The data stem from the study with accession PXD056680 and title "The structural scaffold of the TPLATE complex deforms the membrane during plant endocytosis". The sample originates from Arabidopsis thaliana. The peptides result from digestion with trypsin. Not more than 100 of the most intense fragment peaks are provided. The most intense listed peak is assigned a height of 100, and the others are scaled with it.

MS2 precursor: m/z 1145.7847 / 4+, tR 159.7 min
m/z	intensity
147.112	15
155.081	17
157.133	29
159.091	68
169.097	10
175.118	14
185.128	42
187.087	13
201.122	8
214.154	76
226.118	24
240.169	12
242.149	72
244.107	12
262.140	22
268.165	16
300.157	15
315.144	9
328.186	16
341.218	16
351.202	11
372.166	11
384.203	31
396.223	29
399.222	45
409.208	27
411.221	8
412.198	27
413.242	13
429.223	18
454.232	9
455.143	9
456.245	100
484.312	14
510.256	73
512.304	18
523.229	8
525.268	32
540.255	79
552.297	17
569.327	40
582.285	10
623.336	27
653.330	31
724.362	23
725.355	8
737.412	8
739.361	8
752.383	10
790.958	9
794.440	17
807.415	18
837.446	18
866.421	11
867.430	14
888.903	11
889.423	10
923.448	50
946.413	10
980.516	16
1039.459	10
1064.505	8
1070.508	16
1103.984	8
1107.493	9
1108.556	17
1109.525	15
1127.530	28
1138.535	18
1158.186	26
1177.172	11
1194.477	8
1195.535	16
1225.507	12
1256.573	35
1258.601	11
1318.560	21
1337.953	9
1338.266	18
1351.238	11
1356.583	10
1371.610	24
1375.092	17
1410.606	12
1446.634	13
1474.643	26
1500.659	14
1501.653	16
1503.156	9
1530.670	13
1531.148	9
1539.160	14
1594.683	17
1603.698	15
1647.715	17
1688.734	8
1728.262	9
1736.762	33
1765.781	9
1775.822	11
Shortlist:
  [Carbamidomethyl]-ALVDLPAGWQPGIQEGAALWDEEWDKFEDEGFGNEITFDK, leaning
Labelled peaks:
147.112 → y1
262.140 → y2
409.208 → y3
510.256 → y4
623.336 → y5
752.383 → y6
866.421 → y7
923.448 → y8
1070.508 → y9
1127.530 → y10
1256.573 → y11
1371.610 → y12
1500.659 → y13
1647.715 → y14
1775.822 → y15
1225.507 → y20(2+)
1318.560 → y21(2+)
1375.092 → y22(2+)
1410.606 → y23(2+)
1474.643 → y25(2+)
1539.160 → y26(2+)
1736.762 → y30(2+)
1158.186 → y30(3+)
1337.953 → y35(3+)
242.149 → b2
341.218 → b3
456.245 → b4
569.327 → b5
737.412 → b7
794.440 → b8
980.516 → b9
1109.525 → y10-18
1530.670 → y26-17(2+)
1594.683 → y27-17(2+)
1728.262 → y30-17(2+)
214.154 → a2
155.081 → int. PG
157.133 → int. AL-28
169.097 → int. PA
185.128 → int. AL
226.118 → int. QP
244.107 → int. GW
268.165 → int. PGI
315.144 → int. WQ
328.186 → int. LVD
372.166 → int. GWQ
396.223 → int. QPGI
412.198 → int. WQP
525.268 → int. PGIQE
540.255 → int. PAGWQ
582.285 → int. PGIQEG
159.091 → imm(W)
1501.653 → y13+i